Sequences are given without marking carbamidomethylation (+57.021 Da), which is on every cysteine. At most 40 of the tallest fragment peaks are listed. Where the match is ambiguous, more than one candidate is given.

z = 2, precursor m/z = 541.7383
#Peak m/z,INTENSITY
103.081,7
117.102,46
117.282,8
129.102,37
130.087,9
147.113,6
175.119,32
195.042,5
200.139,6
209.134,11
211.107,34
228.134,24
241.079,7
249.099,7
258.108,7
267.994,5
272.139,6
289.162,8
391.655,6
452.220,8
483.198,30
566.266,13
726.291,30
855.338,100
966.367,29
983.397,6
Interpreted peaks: 175.12 = y1 +R, 289.16 = y2 +N, 452.22 = y3 +Y, 566.27 = y4 +N, 726.29 = y5 +C, 855.34 = y6 +E, 983.40 = y7 +Q, 228.13 = b2 +VQ, 272.14 = y2-17, 966.37 = y7-17, 483.20 = y7-18^2, 211.11 = b2-17, 200.14 = a2, 258.11 = internal QE
Match: VQECNYNR [99%]
PTMs: only the fixed ones
Calculated monoisotopic mass: 1081.4611 Da
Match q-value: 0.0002
From protein: Plakophilin-4 (PKP4, Q99569)
Species: Homo sapiens
Measured neutral mass: 1081.462 Da
Order taken from the database: none

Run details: The sample material stems from Homo sapiens. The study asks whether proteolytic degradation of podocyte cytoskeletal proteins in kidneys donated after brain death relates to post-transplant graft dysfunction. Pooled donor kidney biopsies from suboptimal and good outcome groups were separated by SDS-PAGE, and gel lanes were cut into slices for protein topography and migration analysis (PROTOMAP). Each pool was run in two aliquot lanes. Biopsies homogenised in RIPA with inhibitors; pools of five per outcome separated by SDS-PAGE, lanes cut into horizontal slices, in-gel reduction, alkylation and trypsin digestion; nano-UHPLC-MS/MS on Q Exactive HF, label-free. Recorded for this sample: run type: fraction series; material: kidney cortex biopsy, pooled; fraction: gel slice 08. The peptides come from proteins digested with trypsin. Measurements were performed with Q Exactive HF as the instrument.